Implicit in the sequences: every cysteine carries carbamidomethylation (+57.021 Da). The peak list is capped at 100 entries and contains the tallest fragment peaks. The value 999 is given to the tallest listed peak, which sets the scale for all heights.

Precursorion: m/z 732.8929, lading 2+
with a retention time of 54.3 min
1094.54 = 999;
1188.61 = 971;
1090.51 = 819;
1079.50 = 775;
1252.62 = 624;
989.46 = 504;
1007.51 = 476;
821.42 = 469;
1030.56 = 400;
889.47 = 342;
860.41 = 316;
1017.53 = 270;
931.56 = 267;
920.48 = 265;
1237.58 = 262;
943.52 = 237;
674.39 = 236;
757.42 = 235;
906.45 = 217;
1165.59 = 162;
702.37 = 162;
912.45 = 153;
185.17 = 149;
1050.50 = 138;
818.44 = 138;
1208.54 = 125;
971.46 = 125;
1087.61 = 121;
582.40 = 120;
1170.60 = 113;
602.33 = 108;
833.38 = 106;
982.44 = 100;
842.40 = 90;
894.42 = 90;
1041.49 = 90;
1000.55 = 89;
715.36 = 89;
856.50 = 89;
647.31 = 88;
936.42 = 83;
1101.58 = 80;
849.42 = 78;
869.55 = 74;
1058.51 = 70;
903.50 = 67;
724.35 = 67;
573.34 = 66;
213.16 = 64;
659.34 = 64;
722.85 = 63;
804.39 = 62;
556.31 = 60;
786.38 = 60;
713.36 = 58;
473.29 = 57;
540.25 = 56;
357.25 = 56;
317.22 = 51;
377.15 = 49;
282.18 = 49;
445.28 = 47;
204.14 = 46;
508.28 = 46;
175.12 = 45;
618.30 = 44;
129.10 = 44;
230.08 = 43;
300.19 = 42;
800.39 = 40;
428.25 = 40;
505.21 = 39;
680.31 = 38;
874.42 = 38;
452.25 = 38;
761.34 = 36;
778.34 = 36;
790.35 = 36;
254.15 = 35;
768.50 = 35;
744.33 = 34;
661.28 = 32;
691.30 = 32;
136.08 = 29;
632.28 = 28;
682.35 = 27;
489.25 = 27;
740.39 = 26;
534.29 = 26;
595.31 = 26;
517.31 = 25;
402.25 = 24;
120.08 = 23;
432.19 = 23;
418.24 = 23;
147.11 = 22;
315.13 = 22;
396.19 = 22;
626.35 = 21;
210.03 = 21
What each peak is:
m/z 129.10: y1-H2O
m/z 147.11: y1
m/z 185.17: a2
m/z 204.14: y2
m/z 213.16: b2
m/z 282.18: b3-H2O
m/z 300.19: b3
m/z 317.22: y3
m/z 428.25: y4-NH3
m/z 445.28: y4
m/z 505.21: M[+15.9949]TQQ internal
m/z 556.31: y5-NH3
m/z 573.34: y5
m/z 618.30: y12-NH3 2+
m/z 626.35: b7-H2O
m/z 674.39: y6
m/z 757.42: y7-CH4SO
m/z 804.39: y7-NH3
m/z 821.42: y7
m/z 920.48: y8
m/z 943.52: y9-CH4SO
m/z 1007.51: y9
m/z 1030.56: y10-CH4SO
m/z 1094.54: y10
m/z 1165.59: y11
m/z 1252.62: y12
ID: LVSASSVM[+15.9949]TQQLGK - 99%
Mods: oxidation on M8; Precursor error: +4.0 ppm; Intensity explained: 36%; Cleavages seen: 12 of 13; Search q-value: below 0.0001; From protein: Pyruvate kinase (BN1205_077720, A0A0F7UWM4); Protein positions: 22-35; Precursor neutral mass: 1463.771 Da
Another precursor seems to contribute: NDFTEEEEAQVR [z=2] - y1 175.12, b2 230.08, b3 377.15, y3 402.25, y4 473.29, y5 602.33, y7 860.41, y8 989.46, y9 1090.51

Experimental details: The study's record names Homo sapiens and Toxoplasma gondii RH. Experimental condition: strain: RH AP2XII-1 mAID / AP2XI-2 mAID; material: infected human foreskin fibroblast cells; genotype: AP2XII-1 and AP2XI-2 conditional double knockdown (auxin-inducible degron); treatment: indole-3-acetic acid (AP2 depletion); time: 48 h; medium: DMEM with 10% fetal bovine serum. The digest was prepared with trypsin. Spectra were acquired on Q Exactive HF.